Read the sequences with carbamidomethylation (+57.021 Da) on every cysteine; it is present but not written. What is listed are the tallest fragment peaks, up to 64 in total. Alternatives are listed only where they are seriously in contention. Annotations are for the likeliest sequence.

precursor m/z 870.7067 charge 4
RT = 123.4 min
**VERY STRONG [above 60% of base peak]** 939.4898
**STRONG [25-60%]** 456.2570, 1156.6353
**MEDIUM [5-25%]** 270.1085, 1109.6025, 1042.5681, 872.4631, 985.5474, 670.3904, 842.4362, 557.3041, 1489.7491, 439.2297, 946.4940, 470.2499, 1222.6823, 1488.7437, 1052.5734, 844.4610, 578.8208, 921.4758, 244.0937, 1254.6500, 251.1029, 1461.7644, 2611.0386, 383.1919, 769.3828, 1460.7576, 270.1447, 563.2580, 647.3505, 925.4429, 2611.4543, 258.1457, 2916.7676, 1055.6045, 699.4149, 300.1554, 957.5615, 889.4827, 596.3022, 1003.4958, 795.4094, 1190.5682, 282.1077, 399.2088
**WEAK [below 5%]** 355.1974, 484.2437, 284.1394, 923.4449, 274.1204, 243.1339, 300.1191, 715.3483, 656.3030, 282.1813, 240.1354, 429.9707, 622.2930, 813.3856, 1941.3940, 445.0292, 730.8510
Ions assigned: y4 456.2570; y5 557.3041; y6 670.3904; y8 842.4362; y9 939.4898; y9++ 470.2499; y10 1052.5734; y11 1109.6025; y12 1222.6823; b4 563.2580; b7 872.4631; b8 985.5474; b9 1042.5681; b11 1254.6500; b13 1488.7437; y4-NH3 439.2297; y9-H2O 921.4758; a13 1460.7576; internal-SGL-H2O 240.1354; internal-GEG 244.0937; internal-SGL 258.1457; internal-GPD 270.1085; internal-PAT 270.1447; internal-PDS-H2O 282.1077; internal-PDS 300.1191; internal-LGPD 383.1919; internal-PGDLT 484.2437; a13 isotope 1461.7644; b13 isotope 1489.7491
Top hit: YNRD[+14.0157]PLVLGPDSFPATGEGSGLLGLPGDLTPPSR [30%]; else YNR[+14.0157]DPLVLGPDSFPATGEGSGLLGLPGDLTPPSR [10%]
The doubt is over which residue is modified.
Precursor neutral mass: 3478.798 Da

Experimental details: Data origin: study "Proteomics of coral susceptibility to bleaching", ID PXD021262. The sample: organism: Montipora capitata; material: coral tissue and skeletal matrix. Peptides were produced with trypsin as the protease. The spectra come from Q Exactive, and fragmentation was by HCD.